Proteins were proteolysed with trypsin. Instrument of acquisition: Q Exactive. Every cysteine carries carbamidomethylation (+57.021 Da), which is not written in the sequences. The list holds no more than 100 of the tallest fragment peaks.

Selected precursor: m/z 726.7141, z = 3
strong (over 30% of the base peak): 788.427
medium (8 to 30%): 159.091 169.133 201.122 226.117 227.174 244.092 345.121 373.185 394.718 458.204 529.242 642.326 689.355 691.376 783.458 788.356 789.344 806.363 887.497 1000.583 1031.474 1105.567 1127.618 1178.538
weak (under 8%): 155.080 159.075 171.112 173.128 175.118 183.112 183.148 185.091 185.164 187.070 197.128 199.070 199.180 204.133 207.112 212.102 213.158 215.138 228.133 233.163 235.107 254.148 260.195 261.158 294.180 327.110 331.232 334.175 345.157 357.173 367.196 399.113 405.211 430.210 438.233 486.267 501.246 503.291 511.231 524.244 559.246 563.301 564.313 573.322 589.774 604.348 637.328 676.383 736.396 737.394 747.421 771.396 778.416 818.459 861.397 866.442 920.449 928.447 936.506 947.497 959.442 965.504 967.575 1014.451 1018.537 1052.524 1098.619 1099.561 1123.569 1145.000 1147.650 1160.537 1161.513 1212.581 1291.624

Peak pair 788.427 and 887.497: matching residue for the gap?
With a residue mass of 99.068, valine (V) matches the gap of 99.070.

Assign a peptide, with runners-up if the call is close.
#1 LGYAGNTEPQFIVPSCIAIK (99%)

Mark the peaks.
ion	m/z
internal VP-CO	169.13
b2+	171.11
internal PS	185.09
internal IV-CO	185.16
internal VP	197.13
internal YA-CO	207.11
internal IV	213.16
internal PQ	226.12
internal FI-CO	233.16
internal YA	235.11
y2+	260.20
internal FI	261.16
internal PSC-H2O	327.11
y3+	331.23
b3+	334.18
internal PSC	345.12
internal CIA	345.16
internal PQF	373.19
y7++	394.72
b4+	405.21
internal PSCI	458.20
internal PQFI	486.27
internal PSCIA	529.24
b6-NH3+	559.25
y5+	604.35
internal PSCIAI	642.33
y6+	691.38
y7-NH3+	771.40
b8-H2O+	788.36
y7+	788.43
b8-NH3+	789.34
b8+	806.36
y8+	887.50
y9+	1000.58
b10-NH3+	1014.45
b10+	1031.47
y10+	1147.65
b11-H2O+	1160.54
b11-NH3+	1161.51
b11+	1178.54
b12+	1291.62